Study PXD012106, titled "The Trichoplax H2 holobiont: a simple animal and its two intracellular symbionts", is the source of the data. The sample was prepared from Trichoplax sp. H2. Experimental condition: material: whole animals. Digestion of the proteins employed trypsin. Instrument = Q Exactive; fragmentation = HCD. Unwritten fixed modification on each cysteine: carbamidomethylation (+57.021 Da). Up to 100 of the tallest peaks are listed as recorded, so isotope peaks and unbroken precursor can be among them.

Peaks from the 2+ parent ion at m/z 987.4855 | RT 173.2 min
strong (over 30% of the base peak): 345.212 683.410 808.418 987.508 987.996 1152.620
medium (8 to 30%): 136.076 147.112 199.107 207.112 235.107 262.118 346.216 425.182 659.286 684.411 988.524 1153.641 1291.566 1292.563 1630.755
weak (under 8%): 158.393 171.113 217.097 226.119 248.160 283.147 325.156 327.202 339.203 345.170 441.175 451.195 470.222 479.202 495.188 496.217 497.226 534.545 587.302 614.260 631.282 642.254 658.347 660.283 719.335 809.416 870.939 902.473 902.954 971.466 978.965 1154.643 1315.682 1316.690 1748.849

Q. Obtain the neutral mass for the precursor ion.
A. Take the m/z, subtract 1.00728, multiply what remains by 2, and you get 1972.956 Da.

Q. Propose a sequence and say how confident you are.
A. AYFNYYPEKDPQIPTK, very high, 99%

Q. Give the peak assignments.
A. 136.076 (imm. Y), 147.112 (y1), 171.113 (internal PT-28), 199.107 (internal PT), 207.112 (a2), 217.097 (b2-18), 226.119 (internal PQ), 235.107 (b2), 248.160 (y2), 262.118 (internal FN), 327.202 (y3-18), 339.203 (internal PQI), 345.212 (y3), 346.216 (y3 M+1), 425.182 (internal YFN), 441.175 (internal NYY), 470.222 (internal PEKD), 496.217 (b4), 631.282 (a5), 642.254 (b5-17), 658.347 (y11^2), 659.286 (b5), 660.283 (b5 M+1), 683.410 (y6), 684.411 (y6 M+1), 978.965 (p-17^2), 1152.620 (y10), 1291.566 (b10), 1292.563 (b10 M+1), 1315.682 (y11), 1316.690 (y11 M+1)

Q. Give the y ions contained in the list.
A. y1, y2, y3, y6, y10 and y11.